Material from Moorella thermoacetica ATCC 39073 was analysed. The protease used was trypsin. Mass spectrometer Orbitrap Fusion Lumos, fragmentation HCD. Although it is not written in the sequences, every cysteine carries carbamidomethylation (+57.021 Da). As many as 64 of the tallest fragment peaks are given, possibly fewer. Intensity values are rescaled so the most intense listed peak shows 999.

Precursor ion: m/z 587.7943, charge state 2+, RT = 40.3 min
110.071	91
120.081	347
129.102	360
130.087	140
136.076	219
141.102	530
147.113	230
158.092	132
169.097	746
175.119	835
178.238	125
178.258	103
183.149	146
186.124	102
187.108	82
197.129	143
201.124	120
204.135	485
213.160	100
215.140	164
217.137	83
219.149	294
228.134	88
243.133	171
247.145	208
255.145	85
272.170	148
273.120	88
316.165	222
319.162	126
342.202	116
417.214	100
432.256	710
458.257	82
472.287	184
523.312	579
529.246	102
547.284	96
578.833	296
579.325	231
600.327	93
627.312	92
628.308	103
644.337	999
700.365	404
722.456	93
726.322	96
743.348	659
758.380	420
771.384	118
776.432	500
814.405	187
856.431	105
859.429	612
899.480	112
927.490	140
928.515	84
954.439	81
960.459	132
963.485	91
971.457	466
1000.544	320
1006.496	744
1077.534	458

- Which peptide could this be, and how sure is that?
    REGWVDLDGK | fairly high

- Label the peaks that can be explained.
  b6 at 743.35 | y2 at 204.14 | b8 at 971.46 | y1-H2O at 129.10 | y1 at 147.11 | y7-H2O at 814.41 | y1-NH3 at 130.09 | y3 at 319.16 | b7 at 856.43 | y2-H2O at 186.12 | b4 at 529.25 | b6-NH3 at 726.32 | y2-NH3 at 187.11 | b8-NH3 at 954.44
Further peaks fit a co-eluting peptide: PAFTNPDGSLR [z=2] - b2 at 169.10 | y1 at 175.12 | b3 at 316.17 | b4 at 417.21 | y4 at 432.26 | y5 at 547.28 | b6 at 628.31 | y6 at 644.34 | y7 at 758.38 | y8 at 859.43 | y9 at 1006.50 | y10 at 1077.53